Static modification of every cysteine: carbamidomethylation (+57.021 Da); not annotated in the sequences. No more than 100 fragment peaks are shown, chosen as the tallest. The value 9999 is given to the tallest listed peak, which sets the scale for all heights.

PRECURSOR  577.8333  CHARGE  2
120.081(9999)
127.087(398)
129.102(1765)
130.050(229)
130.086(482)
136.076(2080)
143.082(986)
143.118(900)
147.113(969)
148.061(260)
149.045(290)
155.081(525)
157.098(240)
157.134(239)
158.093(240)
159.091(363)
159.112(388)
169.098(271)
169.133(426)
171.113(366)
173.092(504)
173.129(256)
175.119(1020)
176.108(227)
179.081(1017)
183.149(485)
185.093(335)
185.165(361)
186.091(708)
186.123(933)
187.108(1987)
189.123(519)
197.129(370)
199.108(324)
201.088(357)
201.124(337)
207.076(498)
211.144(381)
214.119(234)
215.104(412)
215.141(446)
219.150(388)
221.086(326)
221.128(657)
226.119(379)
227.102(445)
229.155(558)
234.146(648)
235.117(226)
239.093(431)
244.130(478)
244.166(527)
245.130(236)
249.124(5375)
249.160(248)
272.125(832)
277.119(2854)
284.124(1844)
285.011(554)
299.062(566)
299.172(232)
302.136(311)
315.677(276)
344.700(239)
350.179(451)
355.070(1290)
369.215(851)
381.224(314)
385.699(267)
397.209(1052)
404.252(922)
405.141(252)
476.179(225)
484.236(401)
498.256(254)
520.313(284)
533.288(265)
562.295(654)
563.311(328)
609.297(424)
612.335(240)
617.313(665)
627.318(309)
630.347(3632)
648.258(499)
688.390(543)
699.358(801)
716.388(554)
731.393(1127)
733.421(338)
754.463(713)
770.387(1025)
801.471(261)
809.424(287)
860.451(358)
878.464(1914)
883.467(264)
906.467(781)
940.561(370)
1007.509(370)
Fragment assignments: 120.081 is imm. F; 129.102 is y(1)-H2O; 130.086 is y(1)-NH3; 147.113 is y(1); 187.108 is a(2); 215.104 is b(2); 244.166 is y(2); 284.124 is b(3)-H2O; 302.136 is b(3); 369.215 is y(6)-NH3²⁺; 381.224 is y(3); 520.313 is y(9)²⁺; 754.463 is y(6); 940.561 is y(8)
Leading candidate: DVSVFILHPK (confidence 0.98)
Modified residues: none | Formula: C55H87N13O14 | Calculated mass: 1153.6495 Da | Precursor mass error: +2.2 ppm | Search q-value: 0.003 | Precursor neutral mass: 1153.652 Da

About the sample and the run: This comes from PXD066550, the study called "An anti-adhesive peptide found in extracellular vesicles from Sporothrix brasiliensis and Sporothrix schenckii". The biological material was derived from Sporothrix sp. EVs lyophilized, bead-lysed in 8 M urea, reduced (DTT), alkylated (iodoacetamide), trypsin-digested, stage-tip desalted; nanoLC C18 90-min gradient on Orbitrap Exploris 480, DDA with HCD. Digestion: trypsin. MS instrument: Orbitrap Exploris 480 | fragmentation: HCD.